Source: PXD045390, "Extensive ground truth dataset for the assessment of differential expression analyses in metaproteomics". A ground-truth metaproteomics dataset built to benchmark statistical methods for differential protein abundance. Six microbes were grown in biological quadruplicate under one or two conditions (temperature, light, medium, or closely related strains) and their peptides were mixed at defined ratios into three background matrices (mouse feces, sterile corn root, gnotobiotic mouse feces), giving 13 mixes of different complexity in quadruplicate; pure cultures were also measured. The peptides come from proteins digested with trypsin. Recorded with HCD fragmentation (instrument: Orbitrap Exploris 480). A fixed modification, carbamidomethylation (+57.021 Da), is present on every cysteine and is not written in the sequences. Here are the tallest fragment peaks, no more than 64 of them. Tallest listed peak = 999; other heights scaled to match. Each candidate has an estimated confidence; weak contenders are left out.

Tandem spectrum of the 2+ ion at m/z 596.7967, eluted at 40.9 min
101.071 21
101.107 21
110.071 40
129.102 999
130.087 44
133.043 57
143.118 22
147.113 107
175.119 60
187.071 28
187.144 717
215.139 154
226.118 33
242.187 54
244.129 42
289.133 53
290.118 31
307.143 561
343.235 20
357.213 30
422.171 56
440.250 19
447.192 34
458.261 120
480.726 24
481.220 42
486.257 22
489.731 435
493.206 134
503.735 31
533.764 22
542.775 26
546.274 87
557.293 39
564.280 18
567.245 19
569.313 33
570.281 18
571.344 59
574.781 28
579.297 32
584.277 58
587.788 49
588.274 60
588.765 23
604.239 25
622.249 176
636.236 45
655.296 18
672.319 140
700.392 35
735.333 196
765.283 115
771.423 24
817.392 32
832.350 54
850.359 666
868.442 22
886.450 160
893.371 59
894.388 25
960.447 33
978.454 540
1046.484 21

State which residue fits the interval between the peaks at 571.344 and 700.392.
The observed gap, 129.048, agrees with the residue mass of glutamate (E), 129.043.

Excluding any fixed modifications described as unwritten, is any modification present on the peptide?
Nope.

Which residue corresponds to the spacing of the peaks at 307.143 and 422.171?
They sit 115.028 apart, and that matches aspartate (D) (residue mass 115.027).

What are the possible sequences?
TLKDIEADCK
Confidence in the match: 0.99

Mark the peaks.
101.107 [imm(K)], 129.102 [y1-H2O], 130.087 [y1-NH3], 133.043 [imm(C(cam))], 147.113 [y1], 187.071 [internal AD], 187.144 [a2], 215.139 [b2], 242.187 [internal LK], 244.129 [internal KD], 289.133 [y2-H2O], 290.118 [y2-NH3], 307.143 [y2], 343.235 [b3], 357.213 [internal LKD], 422.171 [y3], 440.250 [b4-H2O], 458.261 [b4], 480.726 [y8-H2O++], 481.220 [y8-NH3++], 486.257 [internal KDIE], 489.731 [y8++], 493.206 [y4], 546.274 [y9++], 571.344 [b5], 587.788 [precursor-H2O++], 604.239 [y5-H2O], 622.249 [y5], 700.392 [b6], 735.333 [y6], 771.423 [b7], 832.350 [y7-H2O], 850.359 [y7], 868.442 [b8-H2O], 886.450 [b8], 960.447 [y8-H2O], 978.454 [y8], 1046.484 [b9]